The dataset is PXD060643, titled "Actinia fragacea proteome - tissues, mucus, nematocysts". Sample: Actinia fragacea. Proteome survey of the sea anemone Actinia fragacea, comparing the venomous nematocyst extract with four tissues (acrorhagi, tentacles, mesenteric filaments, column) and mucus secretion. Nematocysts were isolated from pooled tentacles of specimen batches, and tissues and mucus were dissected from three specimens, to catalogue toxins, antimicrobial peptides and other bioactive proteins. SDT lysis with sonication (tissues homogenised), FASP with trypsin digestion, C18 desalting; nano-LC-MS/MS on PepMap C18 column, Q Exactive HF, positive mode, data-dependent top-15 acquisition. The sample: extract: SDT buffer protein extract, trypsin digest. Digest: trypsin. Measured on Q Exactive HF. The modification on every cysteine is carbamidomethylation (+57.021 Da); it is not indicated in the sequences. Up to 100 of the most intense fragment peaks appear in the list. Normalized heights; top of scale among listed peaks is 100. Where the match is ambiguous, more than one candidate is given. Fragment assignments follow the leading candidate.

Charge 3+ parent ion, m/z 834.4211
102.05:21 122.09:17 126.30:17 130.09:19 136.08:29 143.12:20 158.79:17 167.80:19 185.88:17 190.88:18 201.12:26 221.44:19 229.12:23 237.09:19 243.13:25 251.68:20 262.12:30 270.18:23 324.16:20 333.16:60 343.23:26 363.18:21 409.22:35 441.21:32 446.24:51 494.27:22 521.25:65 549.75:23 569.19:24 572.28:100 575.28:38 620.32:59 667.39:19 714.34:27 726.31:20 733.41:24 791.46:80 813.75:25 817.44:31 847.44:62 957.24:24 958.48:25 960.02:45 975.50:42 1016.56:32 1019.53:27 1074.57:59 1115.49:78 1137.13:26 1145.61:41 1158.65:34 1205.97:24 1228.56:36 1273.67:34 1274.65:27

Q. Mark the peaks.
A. 572.28 (b5), 1115.49 (b10), 521.25 (y5), 847.44 (y8), 1074.57 (y10), 620.32 (y6), 975.50 (y9), 1145.61 (y11), 1228.56 (b11), 409.22 (b4), 1273.67 (y12), 441.21 (b8-H2O^2), 136.08 (imm Y), 714.34 (b13^2), 243.13 (internal EL), 958.48 (y9-NH3), 733.41 (y7), 363.18 (y3), 102.05 (imm E), 130.09 (y1-NH3)

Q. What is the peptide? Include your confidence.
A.
#1 HSAIYPTESELQAVQNIVSASEK 99%

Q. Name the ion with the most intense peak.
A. m/z 572.28 is labelled b5, which refers to the first 5 residues (HSAIY), charge 1+.

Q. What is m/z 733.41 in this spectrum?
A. The peak at m/z 733.41 is y7: the last 7 residues (IVSASEK), charge 1+.